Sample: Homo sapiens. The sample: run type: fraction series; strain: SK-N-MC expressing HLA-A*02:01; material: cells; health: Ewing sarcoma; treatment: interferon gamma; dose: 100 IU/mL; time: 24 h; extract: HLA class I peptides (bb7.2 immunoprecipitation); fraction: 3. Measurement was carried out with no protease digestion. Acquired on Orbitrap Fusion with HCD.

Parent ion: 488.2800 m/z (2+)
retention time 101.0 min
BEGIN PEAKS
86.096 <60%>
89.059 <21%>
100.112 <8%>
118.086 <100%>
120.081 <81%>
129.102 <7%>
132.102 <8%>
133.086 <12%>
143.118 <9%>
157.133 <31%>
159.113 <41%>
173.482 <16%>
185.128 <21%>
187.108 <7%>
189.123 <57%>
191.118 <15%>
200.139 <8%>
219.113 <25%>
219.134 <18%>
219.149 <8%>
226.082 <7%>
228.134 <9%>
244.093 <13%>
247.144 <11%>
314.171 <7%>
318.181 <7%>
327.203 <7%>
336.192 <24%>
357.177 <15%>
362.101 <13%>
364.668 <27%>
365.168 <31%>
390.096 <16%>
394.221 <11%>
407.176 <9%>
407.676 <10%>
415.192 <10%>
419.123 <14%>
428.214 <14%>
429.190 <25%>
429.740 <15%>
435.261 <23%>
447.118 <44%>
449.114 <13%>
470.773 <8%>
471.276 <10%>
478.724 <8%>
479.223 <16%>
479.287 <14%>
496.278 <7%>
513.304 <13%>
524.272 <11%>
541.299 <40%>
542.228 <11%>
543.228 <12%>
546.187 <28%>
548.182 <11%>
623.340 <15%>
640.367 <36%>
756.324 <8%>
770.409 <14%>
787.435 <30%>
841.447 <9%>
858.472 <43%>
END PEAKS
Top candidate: ALENIVFAV [secure, 99%]
Formula: C46H74N10O13
Error: +1.8 ppm
Share of listed intensity explained: 59%
Cleavages seen: 7 of 8
Protein match: All trans-polyprenyl-diphosphate synthase PDSS2 (PDSS2, Q86YH6)
Species: Homo sapiens
Peaks accounted for: {"y1": 118.086, "immonium F": 120.081, "immonium L/I": 86.096, "y2": 189.123, "b8": 858.472, "b5": 541.299, "b6": 640.367, "a2": 157.133, "b7": 787.435, "FA internal": 219.113, "y3": 336.192, "y4": 435.261, "b2": 185.128, "FA-CO internal": 191.118, "LEN internal": 357.177, "b6-NH3": 623.340, "b7-NH3": 770.409, "b4": 428.214, "a5": 513.304, "EN internal": 244.093, "VF internal": 247.144, "b5-NH3": 524.272, "b8-NH3": 841.447, "NI internal": 228.134, "NI-CO internal": 200.139, "VF-CO internal": 219.149, "y3-H2O": 318.181, "NIV internal": 327.203, "EN-H2O internal": 226.082, "b3": 314.171}